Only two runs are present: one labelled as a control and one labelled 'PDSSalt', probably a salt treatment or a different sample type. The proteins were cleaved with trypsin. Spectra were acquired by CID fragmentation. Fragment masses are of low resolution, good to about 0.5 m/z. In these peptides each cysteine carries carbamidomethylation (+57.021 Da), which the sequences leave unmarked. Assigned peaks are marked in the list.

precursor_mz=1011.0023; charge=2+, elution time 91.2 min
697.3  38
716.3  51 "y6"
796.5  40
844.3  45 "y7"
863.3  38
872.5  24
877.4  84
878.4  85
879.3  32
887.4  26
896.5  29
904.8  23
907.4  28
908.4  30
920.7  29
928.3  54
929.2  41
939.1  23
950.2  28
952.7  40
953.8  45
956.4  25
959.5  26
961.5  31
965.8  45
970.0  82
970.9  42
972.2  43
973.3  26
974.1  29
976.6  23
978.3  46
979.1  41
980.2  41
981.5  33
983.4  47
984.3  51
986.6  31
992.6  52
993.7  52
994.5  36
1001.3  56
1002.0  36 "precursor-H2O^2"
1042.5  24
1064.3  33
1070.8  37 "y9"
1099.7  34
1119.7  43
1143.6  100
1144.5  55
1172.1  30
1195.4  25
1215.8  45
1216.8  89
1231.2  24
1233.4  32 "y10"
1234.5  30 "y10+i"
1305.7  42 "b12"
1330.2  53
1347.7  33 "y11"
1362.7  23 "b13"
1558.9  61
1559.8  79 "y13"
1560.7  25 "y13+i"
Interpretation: AADFGLVNYLLQGYYEGK [60%]
Measured neutral mass: 2019.990 Da